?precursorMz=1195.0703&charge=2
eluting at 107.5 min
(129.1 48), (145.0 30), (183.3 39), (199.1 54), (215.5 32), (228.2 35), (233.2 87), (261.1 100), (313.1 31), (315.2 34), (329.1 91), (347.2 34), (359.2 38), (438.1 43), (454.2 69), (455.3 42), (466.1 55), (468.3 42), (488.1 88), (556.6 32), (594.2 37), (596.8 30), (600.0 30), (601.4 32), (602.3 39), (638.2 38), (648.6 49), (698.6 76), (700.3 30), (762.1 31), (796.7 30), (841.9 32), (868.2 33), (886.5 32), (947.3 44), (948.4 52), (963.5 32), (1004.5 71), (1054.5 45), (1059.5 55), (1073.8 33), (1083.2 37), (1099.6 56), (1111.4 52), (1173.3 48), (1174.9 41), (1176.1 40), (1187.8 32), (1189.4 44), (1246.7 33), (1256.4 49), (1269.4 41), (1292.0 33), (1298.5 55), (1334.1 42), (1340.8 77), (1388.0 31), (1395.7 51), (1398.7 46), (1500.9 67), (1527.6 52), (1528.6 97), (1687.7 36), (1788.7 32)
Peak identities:
466.1,y4
594.2,y5
1054.5,y9
1398.7,y12
700.3,y12(2+)
1527.6,y13
1788.7,y15
261.1,b2
488.1,b5
601.4,b6
129.1,y1-H2O
233.2,a2
Hits:
* LFIGGLNFETNEDCLEQAFTK | 0.90
Mods: none
Error: -2.0 ppm
Observed mass: 2388.126 Da

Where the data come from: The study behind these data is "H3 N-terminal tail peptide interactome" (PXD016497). organism=Xenopus laevis. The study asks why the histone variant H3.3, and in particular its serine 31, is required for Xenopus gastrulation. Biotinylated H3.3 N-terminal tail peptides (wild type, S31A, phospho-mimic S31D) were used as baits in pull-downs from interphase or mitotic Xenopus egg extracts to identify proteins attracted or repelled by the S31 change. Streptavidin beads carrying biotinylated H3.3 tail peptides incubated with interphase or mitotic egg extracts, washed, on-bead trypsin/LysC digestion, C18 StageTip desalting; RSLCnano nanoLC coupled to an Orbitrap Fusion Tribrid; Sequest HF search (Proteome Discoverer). Recorded for this sample: material: egg extract; extract: biotinylated H3.3 N-terminal tail peptide pull-down, streptavidin beads. The protease here was trypsin. Fragmentation | HCD. Low-resolution MS/MS; allow 0.5 m/z on fragment masses.